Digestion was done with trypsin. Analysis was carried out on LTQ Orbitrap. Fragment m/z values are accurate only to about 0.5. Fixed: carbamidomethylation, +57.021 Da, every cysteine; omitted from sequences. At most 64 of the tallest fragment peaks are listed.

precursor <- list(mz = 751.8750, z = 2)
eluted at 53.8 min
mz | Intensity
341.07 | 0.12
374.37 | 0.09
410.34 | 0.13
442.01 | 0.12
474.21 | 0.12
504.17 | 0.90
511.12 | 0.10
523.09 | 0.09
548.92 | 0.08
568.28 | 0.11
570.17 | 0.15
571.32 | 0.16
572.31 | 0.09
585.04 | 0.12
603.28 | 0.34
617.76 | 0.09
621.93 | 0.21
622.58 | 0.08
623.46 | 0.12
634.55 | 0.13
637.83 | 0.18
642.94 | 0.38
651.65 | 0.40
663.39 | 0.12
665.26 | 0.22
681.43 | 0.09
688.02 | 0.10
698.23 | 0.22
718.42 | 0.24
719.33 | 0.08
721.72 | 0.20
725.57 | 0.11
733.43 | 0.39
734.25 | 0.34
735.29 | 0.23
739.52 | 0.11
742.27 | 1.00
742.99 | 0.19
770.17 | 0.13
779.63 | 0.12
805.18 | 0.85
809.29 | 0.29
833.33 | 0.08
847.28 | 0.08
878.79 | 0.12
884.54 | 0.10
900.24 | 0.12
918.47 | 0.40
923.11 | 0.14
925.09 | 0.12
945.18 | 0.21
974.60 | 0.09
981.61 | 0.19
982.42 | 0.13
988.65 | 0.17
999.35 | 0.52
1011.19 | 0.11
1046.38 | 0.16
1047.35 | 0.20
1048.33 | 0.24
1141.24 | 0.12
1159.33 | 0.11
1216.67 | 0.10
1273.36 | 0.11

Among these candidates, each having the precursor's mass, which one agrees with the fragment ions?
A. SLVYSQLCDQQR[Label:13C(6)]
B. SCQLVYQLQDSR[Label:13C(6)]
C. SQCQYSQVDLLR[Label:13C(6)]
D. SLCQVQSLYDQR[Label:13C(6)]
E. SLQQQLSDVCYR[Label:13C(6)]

E
Count the b and y ions that match: 1 for A, 1 for B, 3 for C, 2 for D and 12 for E.

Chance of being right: 99%
Peaks accounted for:
- y3, 504.17
- y6, 805.18
- b9, 999.35
- y10^2, 651.65
- y7, 918.47
- y10-H2O^2, 642.94
- y4, 603.28
- y5, 718.42
- b6, 698.23
- p-H2O^2, 742.99
- y8, 1046.38
- b8, 900.24
- b5-NH3, 568.28
- b10, 1159.33
- y5 M+1, 719.33